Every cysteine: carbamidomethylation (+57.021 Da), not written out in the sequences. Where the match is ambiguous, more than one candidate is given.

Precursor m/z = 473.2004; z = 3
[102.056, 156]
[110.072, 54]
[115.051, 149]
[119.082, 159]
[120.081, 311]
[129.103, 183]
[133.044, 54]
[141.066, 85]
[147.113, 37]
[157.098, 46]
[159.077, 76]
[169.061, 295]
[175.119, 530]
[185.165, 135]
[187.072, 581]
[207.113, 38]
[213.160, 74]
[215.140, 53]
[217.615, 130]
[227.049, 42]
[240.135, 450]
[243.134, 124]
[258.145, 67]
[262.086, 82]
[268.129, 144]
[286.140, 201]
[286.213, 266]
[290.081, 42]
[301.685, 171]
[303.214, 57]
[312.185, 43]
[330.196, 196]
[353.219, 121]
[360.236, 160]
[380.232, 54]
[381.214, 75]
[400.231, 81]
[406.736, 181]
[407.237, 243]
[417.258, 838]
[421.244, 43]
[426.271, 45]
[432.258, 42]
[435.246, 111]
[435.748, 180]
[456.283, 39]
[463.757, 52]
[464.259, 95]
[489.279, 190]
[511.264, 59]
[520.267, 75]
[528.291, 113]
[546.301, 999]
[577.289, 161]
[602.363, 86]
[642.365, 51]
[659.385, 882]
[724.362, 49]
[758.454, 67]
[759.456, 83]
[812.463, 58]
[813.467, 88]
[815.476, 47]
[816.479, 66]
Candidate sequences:
#1 TCEESSFCK[GG]R: 0.99
PTMs: a diglycine remnant of ubiquitin on K9; Theoretical neutral mass: 1416.5762 Da; Error: +2.2 ppm; Intensity explained: 22%; Backbone bonds with an ion: 5 of 9; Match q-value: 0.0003; From protein: Neutral alpha-glucosidase AB (GANAB, Q14697); Species: Homo sapiens; Observed mass: 1416.579 Da
Interpreted peaks: 175.119 [y1], 417.258 [y2], 577.289 [y3], 724.362 [y4], 262.086 [b2], 400.231 [y2-NH3], 102.056 [imm. E], 120.081 [imm. F], 133.044 [imm. C(cam)]

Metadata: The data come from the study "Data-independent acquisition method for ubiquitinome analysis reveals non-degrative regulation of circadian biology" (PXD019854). The specimen is from Homo sapiens. Digestion: trypsin. Peptides were fragmented with HCD and the spectra were recorded on Q Exactive.